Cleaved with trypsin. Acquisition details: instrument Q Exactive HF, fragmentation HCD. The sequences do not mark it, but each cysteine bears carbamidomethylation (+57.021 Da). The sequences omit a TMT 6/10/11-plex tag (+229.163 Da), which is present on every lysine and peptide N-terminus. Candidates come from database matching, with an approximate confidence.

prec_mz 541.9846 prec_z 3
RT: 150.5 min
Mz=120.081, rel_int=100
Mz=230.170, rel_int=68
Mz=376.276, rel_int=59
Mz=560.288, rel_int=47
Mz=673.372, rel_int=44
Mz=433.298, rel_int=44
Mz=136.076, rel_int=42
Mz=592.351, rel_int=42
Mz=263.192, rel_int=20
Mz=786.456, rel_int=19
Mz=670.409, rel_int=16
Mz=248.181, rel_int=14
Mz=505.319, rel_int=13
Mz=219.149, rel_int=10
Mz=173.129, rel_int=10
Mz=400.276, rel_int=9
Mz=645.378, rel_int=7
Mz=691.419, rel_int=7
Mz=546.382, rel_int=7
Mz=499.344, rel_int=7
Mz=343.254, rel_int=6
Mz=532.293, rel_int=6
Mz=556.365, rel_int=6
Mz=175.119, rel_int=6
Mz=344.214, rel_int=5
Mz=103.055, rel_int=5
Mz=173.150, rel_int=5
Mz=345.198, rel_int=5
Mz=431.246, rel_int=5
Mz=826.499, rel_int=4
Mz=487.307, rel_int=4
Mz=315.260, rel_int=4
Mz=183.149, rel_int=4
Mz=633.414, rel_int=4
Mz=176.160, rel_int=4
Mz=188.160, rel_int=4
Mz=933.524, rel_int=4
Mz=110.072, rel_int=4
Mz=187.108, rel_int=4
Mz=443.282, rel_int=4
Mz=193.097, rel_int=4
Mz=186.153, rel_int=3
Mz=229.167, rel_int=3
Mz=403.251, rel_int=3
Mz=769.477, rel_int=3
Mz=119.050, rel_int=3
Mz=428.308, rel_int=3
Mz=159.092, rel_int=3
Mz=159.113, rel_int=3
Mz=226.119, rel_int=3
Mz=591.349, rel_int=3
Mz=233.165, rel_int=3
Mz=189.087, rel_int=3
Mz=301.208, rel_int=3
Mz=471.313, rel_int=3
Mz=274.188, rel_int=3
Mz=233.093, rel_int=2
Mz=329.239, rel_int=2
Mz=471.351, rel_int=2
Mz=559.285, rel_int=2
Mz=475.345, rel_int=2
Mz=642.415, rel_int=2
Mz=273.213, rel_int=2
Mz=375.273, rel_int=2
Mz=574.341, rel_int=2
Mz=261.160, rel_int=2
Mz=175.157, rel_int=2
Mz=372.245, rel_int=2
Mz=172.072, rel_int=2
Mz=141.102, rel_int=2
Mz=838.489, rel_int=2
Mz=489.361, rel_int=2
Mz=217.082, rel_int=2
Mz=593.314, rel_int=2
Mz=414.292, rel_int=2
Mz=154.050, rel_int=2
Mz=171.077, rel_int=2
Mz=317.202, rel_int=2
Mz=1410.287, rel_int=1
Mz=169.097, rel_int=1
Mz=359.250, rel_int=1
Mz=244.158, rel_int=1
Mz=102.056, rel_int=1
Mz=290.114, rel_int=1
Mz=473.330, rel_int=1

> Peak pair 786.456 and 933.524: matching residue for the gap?
Peak-to-peak difference 147.068; matches phenylalanine (F), residue mass 147.068.

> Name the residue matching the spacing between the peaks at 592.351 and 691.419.
A gap of 99.068 fits valine (V), residue mass 99.068.

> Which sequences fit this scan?
NSEILFVSEK
Conf.: 99%

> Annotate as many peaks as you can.
376.276 y1; 505.319 y2; 592.351 y3; 691.419 y4; 838.489 y5; 344.214 b1; 431.246 b2; 560.288 b3; 673.372 b4; 786.456 b5; 933.524 b6; 359.250 y1-NH3; 487.307 y2-H2O; 244.158 y2-H2O++; 574.341 y3-H2O; 403.251 a2; 532.293 a3; 645.378 a4; 159.113 internal VS-CO; 169.097 internal VS-H2O; 187.108 internal VS; 189.087 internal SE-CO; 217.082 internal SE; 233.165 internal LF-CO; 261.160 internal LF; 102.056 imm. E; 120.081 imm. F; 230.170 cleaved tag
Likely interfering peptide: IGVGNVGYSIGK [z=3] - 400.276 b2; 433.298 y2; 499.344 b3; 546.382 y3; 556.365 b4; 633.414 y4; 670.409 b5; 769.477 b6; 826.499 b7